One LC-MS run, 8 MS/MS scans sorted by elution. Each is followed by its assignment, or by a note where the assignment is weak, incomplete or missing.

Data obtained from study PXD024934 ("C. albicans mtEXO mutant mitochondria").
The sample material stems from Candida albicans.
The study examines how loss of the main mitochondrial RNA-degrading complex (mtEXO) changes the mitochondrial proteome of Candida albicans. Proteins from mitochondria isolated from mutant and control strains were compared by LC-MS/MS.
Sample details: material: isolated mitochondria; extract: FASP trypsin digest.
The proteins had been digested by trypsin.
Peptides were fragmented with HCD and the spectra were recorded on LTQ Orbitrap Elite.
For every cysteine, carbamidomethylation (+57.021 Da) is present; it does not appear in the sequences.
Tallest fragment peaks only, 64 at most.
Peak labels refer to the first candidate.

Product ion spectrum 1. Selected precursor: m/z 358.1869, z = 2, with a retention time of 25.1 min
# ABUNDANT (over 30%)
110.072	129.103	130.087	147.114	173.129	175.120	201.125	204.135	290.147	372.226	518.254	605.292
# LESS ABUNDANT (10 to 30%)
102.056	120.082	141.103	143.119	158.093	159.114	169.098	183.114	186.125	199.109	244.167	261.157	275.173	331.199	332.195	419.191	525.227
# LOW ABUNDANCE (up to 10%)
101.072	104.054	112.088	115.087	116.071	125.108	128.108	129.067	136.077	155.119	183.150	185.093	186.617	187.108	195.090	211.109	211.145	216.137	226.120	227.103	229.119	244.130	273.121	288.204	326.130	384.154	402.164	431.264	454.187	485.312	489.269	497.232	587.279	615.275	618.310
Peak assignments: 147.114 y1+ +K, 331.199 y3+ +PS, 489.269 y5+ +SA, 618.310 y6+ +E, 227.103 b2+ +PE, 129.103 y1-H2O+, 130.087 y1-NH3+, 216.137 y2-H2O+, 199.109 a2+, 102.056 imm. E
First choice: PESAPSK
Reliability: 0.40
Other possibilities: anything else 0.60

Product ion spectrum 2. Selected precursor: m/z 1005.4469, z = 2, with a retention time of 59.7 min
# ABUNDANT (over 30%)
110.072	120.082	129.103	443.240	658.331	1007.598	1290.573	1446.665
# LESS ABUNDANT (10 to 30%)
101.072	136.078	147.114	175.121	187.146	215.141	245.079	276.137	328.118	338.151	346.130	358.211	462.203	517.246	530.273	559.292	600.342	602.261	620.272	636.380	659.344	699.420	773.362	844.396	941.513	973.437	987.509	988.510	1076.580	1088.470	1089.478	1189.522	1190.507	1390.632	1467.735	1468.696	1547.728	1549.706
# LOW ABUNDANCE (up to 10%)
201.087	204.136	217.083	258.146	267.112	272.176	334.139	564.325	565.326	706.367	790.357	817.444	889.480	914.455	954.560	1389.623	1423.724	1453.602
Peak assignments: 175.121 y1+ +R, 443.240 y4+ +PNG, 530.273 y5+ +S, 658.331 y7+ +GA, 773.362 y8+ +D, 844.396 y9+ +A, 973.437 y10+ +E, 1088.470 y11+ +D, 1189.522 y12+ +T, 1290.573 y13+ +T, 1389.623 y14+ +V, 1446.665 y15+ +G, 1547.728 y16+ +T, 276.137 b3+ +AGF, 462.203 b5+ +AD, 620.272 b7+ +TG, 602.261 b7-H2O+, 101.072 a2+, 258.146 internal TGV, 328.118 internal TDE-H2O, 346.130 internal TDE, 120.082 imm. F, 1089.478 y11+ isotope, 1390.632 y14+ isotope
First choice: AGFADTGVTTDEADGASPNGR as its M+1 isotope
Reliability: 0.99
Monoisotopic mass: 2007.8770 Da | Protein: Uncharacterized protein (SEG1, A0A1D8PMD5)

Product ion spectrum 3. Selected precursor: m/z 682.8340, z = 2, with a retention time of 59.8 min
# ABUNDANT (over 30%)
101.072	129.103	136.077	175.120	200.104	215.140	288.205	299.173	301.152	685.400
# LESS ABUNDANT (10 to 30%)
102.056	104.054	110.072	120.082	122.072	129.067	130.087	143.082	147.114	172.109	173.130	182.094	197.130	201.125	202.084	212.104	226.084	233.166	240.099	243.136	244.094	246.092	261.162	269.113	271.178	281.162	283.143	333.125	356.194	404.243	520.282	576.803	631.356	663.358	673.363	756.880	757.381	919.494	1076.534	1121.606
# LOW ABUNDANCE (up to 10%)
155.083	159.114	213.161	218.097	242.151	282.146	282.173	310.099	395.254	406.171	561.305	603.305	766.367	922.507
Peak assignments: 175.120 y1+ +R, 603.305 y5+, 766.367 y6+ +Y, 201.125 b2+ +LS, 173.130 a2+, 110.072 imm. H, 136.077 imm. Y
First choice: LSPNWYAGYHR as its M+1 isotope
Reliability: 0.35
Other possibilities: anything else 0.65

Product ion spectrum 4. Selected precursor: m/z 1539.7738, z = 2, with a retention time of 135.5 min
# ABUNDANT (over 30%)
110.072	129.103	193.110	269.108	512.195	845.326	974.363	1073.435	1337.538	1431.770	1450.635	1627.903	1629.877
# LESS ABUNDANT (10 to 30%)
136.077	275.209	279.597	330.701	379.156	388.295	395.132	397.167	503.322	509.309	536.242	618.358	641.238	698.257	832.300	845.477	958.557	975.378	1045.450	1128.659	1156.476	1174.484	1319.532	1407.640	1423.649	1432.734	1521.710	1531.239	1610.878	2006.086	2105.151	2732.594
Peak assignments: 275.209 y2+ +KK, 388.295 y3+ +L, 503.322 y4+ +D, 845.477 y7+ +NLD, 958.557 y8+ +I, 1128.659 y10+ +GL, 1431.770 y13+ +SSE, 1627.903 y15+ +PV, 269.108 b2+ +HM, 397.167 b3+ +Q, 512.195 b4+ +D, 641.238 b5+ +E, 698.257 b6+ +G, 845.326 b7+ +F, 974.363 b8+ +E, 1073.435 b9+ +V, 1174.484 b10+ +T, 1337.538 b11+ +Y, 1450.635 b12+ +L, 129.103 y1-H2O+, 1610.878 y15-NH3+, 379.156 b3-H2O+, 1156.476 b10-H2O+, 1319.532 b11-H2O+, 1045.450 a9+, 110.072 imm. H, 136.077 imm. Y
First choice: HMQDEGFEVTYLPVSSEGLINLDDLKK as its M+1 isotope
Reliability: 0.99
Monoisotopic mass: 3076.5063 Da | Protein: Cysteine desulfurase, mitochondrial (NFS1, P87185)

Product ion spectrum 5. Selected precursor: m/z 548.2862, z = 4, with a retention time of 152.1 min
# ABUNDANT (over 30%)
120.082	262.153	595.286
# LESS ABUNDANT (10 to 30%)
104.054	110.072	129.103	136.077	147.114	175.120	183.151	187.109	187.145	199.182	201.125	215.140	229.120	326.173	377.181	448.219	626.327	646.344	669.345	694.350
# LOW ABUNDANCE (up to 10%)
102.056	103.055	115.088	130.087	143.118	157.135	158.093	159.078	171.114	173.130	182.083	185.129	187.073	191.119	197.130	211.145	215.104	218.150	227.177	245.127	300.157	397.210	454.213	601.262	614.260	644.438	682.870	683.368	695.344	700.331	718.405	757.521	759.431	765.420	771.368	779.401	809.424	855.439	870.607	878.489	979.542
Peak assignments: 175.120 y1+ +R, 262.153 y2+ +S, 377.181 y3+ +D, 448.219 y4+ +A, 595.286 y5+ +F, 694.350 y6+ +V, 215.104 b2+ +DV, 614.260 b5+ +DFH, 855.439 b7+ +KI, 626.327 b11++, 682.870 b12++ +I, 158.093 y1-NH3+, 245.127 y2-NH3+, 187.109 a2+, 157.135 internal AI-CO, 159.078 internal DA-CO, 183.151 internal IP-CO, 185.129 internal AI, 187.073 internal DA, 201.125 internal ID-CO, 211.145 internal IP, 229.120 internal ID, 300.157 internal IDA, 326.173 internal PID, 397.210 internal PIDA, 104.054 imm. M, 110.072 imm. H, 120.082 imm. F, 683.368 b12++ isotope
First choice: DVDFHKIPIDAIMVFADSR as its M+1 isotope
Reliability: 0.99
Monoisotopic mass: 2188.0987 Da | Protein: Phosphatidyl synthase (SRG1, A0A1D8PNE5)

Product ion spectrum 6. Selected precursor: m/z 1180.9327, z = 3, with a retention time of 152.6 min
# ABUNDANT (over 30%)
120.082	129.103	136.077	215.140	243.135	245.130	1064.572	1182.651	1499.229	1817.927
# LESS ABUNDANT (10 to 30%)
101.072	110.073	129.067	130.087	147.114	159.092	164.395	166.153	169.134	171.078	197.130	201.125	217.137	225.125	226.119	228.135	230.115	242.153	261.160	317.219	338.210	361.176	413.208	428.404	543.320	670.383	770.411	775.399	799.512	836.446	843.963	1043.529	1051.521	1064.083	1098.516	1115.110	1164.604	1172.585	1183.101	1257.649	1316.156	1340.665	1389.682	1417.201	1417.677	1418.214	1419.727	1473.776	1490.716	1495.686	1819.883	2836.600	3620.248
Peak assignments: 147.114 y1+ +K, 317.219 y3+ +IG, 543.320 y5+ +PE, 799.512 y7+ +KK, 843.963 y16++, 1817.927 y17+ +M, 1064.083 y20++ +PVI, 1257.649 y24++, 1417.201 y27++ +GFD, 243.135 b2+ +EL, 1499.229 b28++, 129.103 y1-H2O+, 130.087 y1-NH3+, 225.125 b2-H2O+, 338.210 b3-H2O+, 1490.716 b28-NH3++, 215.140 a2+, 120.082 imm. F, 136.077 imm. Y
First choice: ELLSTYGFDGDNTPVIMGSALMALEDKKPEIGK as its M+1 isotope
Reliability: 0.90
Monoisotopic mass: 3538.7575 Da | Protein: Elongation factor Tu (TUF1, Q5ABC3)

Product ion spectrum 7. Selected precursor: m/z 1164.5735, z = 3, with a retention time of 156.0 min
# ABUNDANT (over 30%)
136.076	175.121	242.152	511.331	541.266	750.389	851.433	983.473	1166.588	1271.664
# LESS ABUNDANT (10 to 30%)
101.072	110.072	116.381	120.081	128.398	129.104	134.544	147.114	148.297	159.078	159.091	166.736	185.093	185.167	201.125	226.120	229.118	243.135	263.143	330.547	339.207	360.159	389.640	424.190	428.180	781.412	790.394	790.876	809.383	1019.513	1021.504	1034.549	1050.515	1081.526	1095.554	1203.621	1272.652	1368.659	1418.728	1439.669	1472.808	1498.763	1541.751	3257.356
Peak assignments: 147.114 y1+ +K, 750.389 y6+, 851.433 y7+ +T, 1095.554 y9+ +LM, 1166.588 y10+ +A, 1368.659 y12+ +SD, 1439.669 y13+ +A, 809.383 b7+, 1019.513 b9+ +PL, 1203.621 b11+ +IA, 129.104 y1-H2O+, 1272.652 b12-H2O+, 1541.751 b30-H2O++, 185.167 a2+, 242.152 internal AGI, 360.159 internal DML, 110.072 imm. H, 120.081 imm. F
First choice: IVTDENHPLIASCAGITGTTASDALMTPFDMLK as its M+1 isotope
Reliability: 0.90
Monoisotopic mass: 3489.6830 Da | Protein: Mitochondrial thiamine pyrophosphate carrier 1 (MRS4, Q5A2T7)

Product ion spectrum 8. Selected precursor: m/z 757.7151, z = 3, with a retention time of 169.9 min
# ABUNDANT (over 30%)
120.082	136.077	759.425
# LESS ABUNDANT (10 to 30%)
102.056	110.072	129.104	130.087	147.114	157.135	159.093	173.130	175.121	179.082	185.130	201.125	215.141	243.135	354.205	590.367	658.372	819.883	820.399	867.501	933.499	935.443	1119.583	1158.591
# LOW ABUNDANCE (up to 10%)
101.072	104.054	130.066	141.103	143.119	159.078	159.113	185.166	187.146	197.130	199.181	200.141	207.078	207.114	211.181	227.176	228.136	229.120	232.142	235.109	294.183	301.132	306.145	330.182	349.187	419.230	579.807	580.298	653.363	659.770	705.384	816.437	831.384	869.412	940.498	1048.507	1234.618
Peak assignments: 175.121 y1+ +R, 349.187 y3+ +SS, 590.367 y5+ +KL, 705.384 y6+ +D, 933.499 y8+ +LD, 1119.583 y9+ +W, 1234.618 y10+ +D, 819.883 y14++, 869.412 y15++ +V, 185.130 b2+ +AL, 419.230 b4+ +FS, 157.135 a2+, 102.056 imm. E, 104.054 imm. M, 120.082 imm. F, 159.093 imm. W
First choice: ALFSIVGSEMDWLDDKLSSR as its M+2 isotope
Reliability: 0.99
Monoisotopic mass: 2268.1096 Da | Protein: Iron-sulfur assembly protein 1 (ISA1, Q5AC29)